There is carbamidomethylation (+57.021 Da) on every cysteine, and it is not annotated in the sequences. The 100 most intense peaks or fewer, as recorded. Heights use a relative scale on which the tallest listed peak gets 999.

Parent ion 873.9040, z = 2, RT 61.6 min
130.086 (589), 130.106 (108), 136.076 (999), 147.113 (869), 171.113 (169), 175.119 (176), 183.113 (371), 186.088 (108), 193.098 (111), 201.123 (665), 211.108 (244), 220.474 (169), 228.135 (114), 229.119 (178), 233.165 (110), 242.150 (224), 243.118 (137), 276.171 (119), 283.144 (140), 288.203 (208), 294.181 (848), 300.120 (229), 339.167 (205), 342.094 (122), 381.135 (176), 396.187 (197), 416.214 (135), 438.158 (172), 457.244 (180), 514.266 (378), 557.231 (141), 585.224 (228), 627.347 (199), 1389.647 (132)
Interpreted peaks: 147.113 (y1), 294.181 (y2), 457.244 (y3), 514.266 (y4), 627.347 (y5), 381.135 (b3), 438.158 (b4), 585.224 (b5), 130.086 (y1-NH3), 276.171 (y2-H2O), 557.231 (a5), 171.113 (internal LG), 186.088 (internal QG), 228.135 (internal VQ), 136.076 (immonium Y)
What it could be:
1. EVQGFESATFLGYFK + an aluminium ion in place of three protons (+23.958 Da) (site open), very likely
Measured neutral mass: 1745.793 Da

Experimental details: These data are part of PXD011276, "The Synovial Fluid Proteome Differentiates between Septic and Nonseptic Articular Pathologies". Material from Equus caballus was analysed. Conditions of this sample: material: synovial fluid; health: healthy; collection: post mortem, abattoir; extract: ProteoMiner low-abundance protein enrichment, on-bead tryptic digest. Peptides were produced with trypsin as the protease. The experiment used Q Exactive as its mass spectrometer.